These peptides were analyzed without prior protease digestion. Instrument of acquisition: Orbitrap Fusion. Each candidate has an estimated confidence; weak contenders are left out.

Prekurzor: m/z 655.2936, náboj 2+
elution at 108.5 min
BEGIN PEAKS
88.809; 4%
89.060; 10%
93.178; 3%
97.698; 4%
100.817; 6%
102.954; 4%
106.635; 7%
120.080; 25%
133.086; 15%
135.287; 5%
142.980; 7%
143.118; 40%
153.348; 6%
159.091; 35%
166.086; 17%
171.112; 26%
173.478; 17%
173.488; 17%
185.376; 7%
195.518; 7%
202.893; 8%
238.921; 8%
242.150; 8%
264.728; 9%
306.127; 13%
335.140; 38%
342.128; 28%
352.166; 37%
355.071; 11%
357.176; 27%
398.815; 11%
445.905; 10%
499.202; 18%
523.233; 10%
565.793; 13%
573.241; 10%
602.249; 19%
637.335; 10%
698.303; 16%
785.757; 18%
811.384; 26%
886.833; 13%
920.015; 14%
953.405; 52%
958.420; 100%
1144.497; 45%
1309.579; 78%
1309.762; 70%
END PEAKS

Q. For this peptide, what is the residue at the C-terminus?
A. Phenylalanine, written F.

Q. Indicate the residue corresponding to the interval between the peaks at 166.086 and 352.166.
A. The separation is 186.080, consistent with tryptophan (W) at residue mass 186.079.

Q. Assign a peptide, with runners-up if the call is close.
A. GIADPDEIM[Oxidation]WF (secure)

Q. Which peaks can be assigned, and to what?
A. 166.09 = y1; 352.17 = y2; 499.20 = y3; 953.41 = y7; 171.11 = b2; 242.15 = b3; 357.18 = b4; 698.30 = b7; 811.38 = b8; 958.42 = b9; 1144.50 = b10; 143.12 = a2; 1309.58 = precursor; 342.13 = int. PDE; 602.25 = int. PDEIM[Oxidation]; 120.08 = F immonium; 159.09 = W immonium

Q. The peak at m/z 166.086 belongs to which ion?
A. That's y1 at m/z 166.086, in other words the last residue (F), charge 1+.

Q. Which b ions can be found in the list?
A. b2, b3, b4, b7, b8, b9 and b10.

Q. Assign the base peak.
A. The peak at m/z 958.420 is b9: the first 9 residues (GIADPDEIM), charge 1+.

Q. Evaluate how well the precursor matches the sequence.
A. The error is +2.3 ppm relative to the theoretical m/z of 655.2921.